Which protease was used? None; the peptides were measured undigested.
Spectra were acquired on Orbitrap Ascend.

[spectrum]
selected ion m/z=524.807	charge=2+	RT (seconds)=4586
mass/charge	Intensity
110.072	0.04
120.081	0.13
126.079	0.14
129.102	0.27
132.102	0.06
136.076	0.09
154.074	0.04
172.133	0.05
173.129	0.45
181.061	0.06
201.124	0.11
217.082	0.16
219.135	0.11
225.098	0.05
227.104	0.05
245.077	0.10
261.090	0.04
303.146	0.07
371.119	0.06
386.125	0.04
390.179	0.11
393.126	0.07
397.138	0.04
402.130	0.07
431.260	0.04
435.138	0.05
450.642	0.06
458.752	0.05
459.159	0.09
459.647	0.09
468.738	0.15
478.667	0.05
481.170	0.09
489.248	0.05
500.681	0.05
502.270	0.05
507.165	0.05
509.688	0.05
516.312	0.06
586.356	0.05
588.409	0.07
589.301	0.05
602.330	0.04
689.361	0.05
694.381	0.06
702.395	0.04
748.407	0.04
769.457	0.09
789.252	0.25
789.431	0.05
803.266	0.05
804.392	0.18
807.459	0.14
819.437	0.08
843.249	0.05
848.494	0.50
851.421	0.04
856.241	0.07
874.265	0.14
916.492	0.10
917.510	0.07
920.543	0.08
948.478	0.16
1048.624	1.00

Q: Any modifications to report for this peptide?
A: None.

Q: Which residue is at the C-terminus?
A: It is leucine or isoleucine (L/I).

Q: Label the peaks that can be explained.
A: 132.102 [y_1], 588.409 [y_5], 848.494 [y_7], 201.124 [b_2], 589.301 [b_5], 702.395 [b_6], 917.510 [b_8], 173.129 [a_2], 502.270 [internal LMEK]

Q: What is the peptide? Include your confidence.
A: SLMEKISKL
Probability: 99%

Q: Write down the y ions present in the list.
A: y1, y5 and y7.

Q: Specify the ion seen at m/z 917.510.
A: Identity of m/z 917.510: b_8 - the first 8 residues (SLMEKISK), charge 1+.

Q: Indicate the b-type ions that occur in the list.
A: b2, b5, b6 and b8.

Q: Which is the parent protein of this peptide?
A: Dynamin-binding protein (DNMBP, Q6XZF7), residues 984 to 992.